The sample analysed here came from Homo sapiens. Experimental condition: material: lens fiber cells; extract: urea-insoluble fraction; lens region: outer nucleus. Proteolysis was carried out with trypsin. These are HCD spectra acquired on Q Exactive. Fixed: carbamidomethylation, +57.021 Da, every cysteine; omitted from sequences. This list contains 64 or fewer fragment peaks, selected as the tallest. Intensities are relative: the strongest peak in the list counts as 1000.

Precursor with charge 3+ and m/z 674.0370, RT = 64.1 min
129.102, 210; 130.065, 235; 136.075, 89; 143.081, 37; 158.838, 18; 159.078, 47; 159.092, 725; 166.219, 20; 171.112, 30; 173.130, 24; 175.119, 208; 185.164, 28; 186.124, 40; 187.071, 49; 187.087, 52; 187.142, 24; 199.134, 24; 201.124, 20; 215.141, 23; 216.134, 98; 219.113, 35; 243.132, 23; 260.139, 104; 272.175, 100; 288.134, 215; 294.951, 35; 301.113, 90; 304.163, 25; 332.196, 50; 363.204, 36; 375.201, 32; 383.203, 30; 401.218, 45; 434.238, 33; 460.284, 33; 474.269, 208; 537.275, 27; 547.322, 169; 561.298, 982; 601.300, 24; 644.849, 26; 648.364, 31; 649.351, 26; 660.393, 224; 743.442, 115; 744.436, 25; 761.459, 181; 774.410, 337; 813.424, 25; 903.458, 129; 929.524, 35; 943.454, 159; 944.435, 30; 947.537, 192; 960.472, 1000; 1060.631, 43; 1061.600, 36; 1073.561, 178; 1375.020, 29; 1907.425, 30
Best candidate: SKFALITWIGENVSGLQ[Deamidated]R, 98%
Formula: C92H146N24O27
Theoretical neutral mass: 2019.0789 Da
Share of listed intensity explained: 79%
Bond coverage: 13 of 17
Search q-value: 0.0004
Protein: Coactosin-like protein (COTL1, Q14019)
Protein's organism: Homo sapiens
What each peak is:
175.119,y1 +R
304.163,y2 +Q[Deamidated]
474.269,y4 +GL
561.298,y5 +S
774.410,y7 +NV
903.458,y8 +E
960.472,y9 +G
1073.561,y10 +I
537.275,y10^2
216.134,b2 +SK
363.204,b3 +F
434.238,b4 +A
547.322,b5 +L
761.459,b7 +IT
947.537,b8 +W
1060.631,b9 +I
943.454,y9-NH3
743.442,b7-H2O
744.436,b7-NH3
929.524,b8-H2O
159.078,int. GE-CO
171.112,int. IG
187.071,int. GE
215.141,int. IT
219.113,int. FA
243.132,int. LQ[Deamidated]
260.139,int. TW-CO
288.134,int. TW
301.113,int. GEN
332.196,int. FAL
401.218,int. ITW
159.092,imm(W)